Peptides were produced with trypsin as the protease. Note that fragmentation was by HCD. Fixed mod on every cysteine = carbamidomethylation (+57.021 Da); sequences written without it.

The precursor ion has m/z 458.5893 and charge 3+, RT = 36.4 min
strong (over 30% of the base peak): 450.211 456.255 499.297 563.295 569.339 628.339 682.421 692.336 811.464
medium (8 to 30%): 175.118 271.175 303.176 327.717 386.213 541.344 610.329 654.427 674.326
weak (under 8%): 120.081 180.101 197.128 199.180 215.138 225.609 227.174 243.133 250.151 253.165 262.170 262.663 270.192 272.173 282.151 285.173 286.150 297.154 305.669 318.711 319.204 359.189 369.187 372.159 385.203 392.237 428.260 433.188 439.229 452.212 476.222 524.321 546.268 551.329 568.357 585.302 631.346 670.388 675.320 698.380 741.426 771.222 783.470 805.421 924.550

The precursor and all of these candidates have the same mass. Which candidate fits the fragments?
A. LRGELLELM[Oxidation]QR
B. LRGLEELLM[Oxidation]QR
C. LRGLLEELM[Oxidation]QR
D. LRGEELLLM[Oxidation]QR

It's A: LRGELLELM[Oxidation]QR. Matched b and y fragment ions: 15 for A, 13 for B, 11 for C and 12 for D.

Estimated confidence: firm, 99%
Ions assigned: y1 at 175.118, y2 at 303.176, y3 at 450.211, y3++ at 225.609, y4 at 563.295, y4++ at 282.151, y5 at 692.336, y6 at 805.421, b2 at 270.192, b4 at 456.255, b5 at 569.339, b5++ at 285.173, b6 at 682.421, b7 at 811.464, b8 at 924.550, y2-NH3 at 286.150, y3-CH4SO at 386.213, y3-NH3 at 433.188, y4-CH4SO at 499.297, y4-NH3 at 546.268, y4-CH4SO++ at 250.151, y5-CH4SO at 628.339, y5-H2O at 674.326, y6-CH4SO at 741.426, b2-NH3 at 253.165, b4-NH3 at 439.229, b5-H2O at 551.329, a4 at 428.260, a5 at 541.344, a6 at 654.427, a7 at 783.470, internal-LL-CO at 199.180, internal-EL-CO at 215.138, internal-LL at 227.174, internal-EL at 243.133